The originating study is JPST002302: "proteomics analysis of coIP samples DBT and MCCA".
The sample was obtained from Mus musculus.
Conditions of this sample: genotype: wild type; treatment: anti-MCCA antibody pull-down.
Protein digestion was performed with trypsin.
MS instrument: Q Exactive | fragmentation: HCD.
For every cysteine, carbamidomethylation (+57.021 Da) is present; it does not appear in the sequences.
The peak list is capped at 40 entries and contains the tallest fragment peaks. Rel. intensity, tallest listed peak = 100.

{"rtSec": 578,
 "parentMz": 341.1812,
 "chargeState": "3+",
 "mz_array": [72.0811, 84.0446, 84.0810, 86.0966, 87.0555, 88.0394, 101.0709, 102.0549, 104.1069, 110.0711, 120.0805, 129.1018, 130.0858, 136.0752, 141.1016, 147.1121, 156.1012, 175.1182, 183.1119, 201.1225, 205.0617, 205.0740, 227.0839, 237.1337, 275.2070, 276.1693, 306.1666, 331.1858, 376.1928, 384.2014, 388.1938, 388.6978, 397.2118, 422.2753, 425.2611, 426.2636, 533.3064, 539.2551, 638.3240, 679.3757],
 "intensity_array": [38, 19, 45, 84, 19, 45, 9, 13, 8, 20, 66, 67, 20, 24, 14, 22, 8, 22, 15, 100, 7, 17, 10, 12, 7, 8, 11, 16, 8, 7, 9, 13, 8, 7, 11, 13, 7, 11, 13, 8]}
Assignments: Imm-E-18 at 84.0446, Imm-K-17 at 84.0810, Imm-L/I at 86.0966, Imm-N at 87.0555, a1 at 88.0394, Imm-Q at 101.0709, Imm-E at 102.0549, Imm-F at 120.0805, y1-18 at 129.1018, y1-17 at 130.0858, y1 at 147.1121, a2 at 201.1225, y2 at 275.2070, internal FK at 276.1693, y5-18^2 at 331.1858, y6-17^2 at 388.6978, y6^2 at 397.2118, y3 at 422.2753, y4-17 at 533.3064, y5 at 679.3757
Possible identities:
1. DLNEQFKK | 99%
Modifications: none
Molecular formula: C45H72N12O15
Calculated monoisotopic mass: 1020.5240 Da
Precursor mass error: -2.2 ppm
Share of listed intensity explained: 68%
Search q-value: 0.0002
From protein: Cullin-1 (Cul1, Q9WTX6)
Residues: 516-523
Protein's organism: Mus musculus
Order taken from the database: D1-L2, E4-Q5